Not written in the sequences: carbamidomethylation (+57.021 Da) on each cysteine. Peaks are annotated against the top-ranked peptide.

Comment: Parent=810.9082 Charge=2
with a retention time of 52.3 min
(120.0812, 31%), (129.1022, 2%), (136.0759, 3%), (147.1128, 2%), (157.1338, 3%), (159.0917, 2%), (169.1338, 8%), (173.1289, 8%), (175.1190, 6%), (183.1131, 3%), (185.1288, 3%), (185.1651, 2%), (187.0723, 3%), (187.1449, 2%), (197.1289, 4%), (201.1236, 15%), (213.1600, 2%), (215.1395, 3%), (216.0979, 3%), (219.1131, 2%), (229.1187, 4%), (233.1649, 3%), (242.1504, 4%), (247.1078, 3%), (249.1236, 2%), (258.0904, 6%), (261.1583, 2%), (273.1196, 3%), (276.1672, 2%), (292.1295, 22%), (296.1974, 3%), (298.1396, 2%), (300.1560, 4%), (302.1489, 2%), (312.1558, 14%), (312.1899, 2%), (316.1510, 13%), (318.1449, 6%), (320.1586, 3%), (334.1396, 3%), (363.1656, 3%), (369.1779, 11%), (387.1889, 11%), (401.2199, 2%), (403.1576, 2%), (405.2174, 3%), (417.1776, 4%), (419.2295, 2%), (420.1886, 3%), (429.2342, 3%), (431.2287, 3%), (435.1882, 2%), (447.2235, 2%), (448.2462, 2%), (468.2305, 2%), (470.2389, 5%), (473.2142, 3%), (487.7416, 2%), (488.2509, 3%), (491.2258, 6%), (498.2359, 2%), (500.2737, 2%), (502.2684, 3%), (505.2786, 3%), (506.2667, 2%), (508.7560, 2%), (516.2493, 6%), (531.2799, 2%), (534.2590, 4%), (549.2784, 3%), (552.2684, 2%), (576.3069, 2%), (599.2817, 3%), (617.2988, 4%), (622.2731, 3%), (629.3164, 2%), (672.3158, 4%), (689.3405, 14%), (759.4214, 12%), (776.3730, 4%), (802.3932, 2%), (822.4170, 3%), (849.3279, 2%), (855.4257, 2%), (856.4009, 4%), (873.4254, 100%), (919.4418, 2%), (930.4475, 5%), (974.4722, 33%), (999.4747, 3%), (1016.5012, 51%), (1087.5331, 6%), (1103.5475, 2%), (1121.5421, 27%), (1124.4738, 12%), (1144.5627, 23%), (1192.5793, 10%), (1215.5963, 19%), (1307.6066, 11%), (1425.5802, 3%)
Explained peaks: y8 873.4254, y9 974.4722, imm(F) 120.0812, y10 1121.5421, b2 201.1236, y6 689.3405, internal SLD 316.1510, internal SLDA 387.1889, y12 1307.6066, y11 1192.5793, a2 173.1289, y1 175.1190, y7 776.3730, y6-NH3 672.3158, y8-NH3 856.4009, internal LDA 300.1560, internal LD 229.1187, internal DAF 334.1396, b3-H2O 296.1974, b4 429.2342, internal DA 187.0723, b2-H2O 183.1131, internal AFT 320.1586, internal LDAF 447.2235, y2 276.1672, internal FT 249.1236, internal SLD-H2O 298.1396, y10-H2O 2+ 552.2684, internal AFT-H2O 302.1489, internal AF 219.1131, parent-NH3 2+ 802.3932, internal DAFT 435.1882, y9 2+ 487.7416, b5 500.2737
Proposed sequence: ISLDAFTPSPGMQTR
Match confidence: 99%
Competing matches: nothing close
Modifications: none | Explained intensity: 50% | Cleavages seen: 10 of 14 | Precursor neutral mass: 1619.802 Da | Residues the ladder does not order: I1-S2, P10-Q13

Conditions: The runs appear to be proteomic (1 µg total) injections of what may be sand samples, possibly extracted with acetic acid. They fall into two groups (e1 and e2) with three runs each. Protease: trypsin. Fragmentation method: HCD.